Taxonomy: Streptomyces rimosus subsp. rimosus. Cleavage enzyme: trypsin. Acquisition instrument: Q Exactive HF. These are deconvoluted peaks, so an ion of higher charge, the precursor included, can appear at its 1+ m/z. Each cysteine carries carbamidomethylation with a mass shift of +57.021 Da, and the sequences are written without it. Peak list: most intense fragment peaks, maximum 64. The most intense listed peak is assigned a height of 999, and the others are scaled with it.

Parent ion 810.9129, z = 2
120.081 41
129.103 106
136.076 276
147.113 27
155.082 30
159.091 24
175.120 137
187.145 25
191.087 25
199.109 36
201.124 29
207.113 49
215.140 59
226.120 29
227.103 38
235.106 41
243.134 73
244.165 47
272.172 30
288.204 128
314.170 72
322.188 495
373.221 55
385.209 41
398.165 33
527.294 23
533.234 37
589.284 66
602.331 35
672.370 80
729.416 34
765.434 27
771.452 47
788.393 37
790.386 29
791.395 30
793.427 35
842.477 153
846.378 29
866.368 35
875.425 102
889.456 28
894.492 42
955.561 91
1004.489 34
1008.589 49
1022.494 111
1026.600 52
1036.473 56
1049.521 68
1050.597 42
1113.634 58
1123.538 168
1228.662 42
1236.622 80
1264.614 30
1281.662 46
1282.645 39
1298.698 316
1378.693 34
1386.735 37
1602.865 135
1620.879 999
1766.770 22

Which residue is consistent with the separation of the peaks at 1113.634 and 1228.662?
With a residue mass of 115.027, aspartate (D) matches the gap of 115.028.

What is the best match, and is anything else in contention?
YAGTDSALAVALDTPR (99%)

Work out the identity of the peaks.
136.08 [imm Y], 175.12 [y1], 207.11 [a2], 235.11 [b2], 272.17 [y2], 373.22 [y3], 672.37 [y6], 842.48 [y8], 955.56 [y9], 1008.59 [y10-H2O], 1026.60 [y10], 1113.63 [y11], 1228.66 [y12], 1386.74 [y14]